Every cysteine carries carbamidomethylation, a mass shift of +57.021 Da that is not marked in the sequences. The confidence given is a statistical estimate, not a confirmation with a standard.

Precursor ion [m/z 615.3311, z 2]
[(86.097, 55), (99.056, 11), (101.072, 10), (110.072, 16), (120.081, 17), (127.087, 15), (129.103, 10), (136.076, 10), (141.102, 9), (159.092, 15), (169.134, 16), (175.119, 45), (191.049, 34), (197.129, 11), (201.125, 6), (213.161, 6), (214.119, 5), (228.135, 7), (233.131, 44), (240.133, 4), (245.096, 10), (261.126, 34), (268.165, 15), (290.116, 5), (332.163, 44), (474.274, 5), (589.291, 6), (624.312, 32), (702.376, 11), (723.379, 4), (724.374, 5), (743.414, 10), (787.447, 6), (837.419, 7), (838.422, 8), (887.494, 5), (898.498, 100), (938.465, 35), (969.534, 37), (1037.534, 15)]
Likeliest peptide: M[+15.9949]IAPVLDEVAR (99%)
Elemental formula: C53H92N14O17S
Mass error: -0.7 ppm
From protein: Thioredoxin (trxA, Q9X2T1)
Protein's organism: Pseudomonas aeruginosa
Measured neutral mass: 1228.648 Da
Stretches of unproven order: M1-I2, P4-V5, D7-A10
Explained peaks: imm(L/I) 86.097, y1 175.119, b2-CH4SO 197.129, int VL 213.161, a2 233.131, b2 261.126, b3-CH4SO 268.165, b3 332.163, y5 589.291, y6 702.376, y8 898.498, y9 969.534, b10-H2O 1037.534

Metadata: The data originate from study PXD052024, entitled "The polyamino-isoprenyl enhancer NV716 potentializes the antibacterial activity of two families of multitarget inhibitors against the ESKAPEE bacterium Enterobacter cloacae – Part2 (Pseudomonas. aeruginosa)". Organism: Pseudomonas aeruginosa BWHPSA046. Sample details: strain: PAO1; material: total cell lysate; extract: streptavidin enrichment of desthiobiotin-clicked proteins. The digesting enzyme was trypsin. These spectra were measured on Q Exactive Plus. Fragment peaks have been charge-reduced to 1+ wherever their charge could be determined.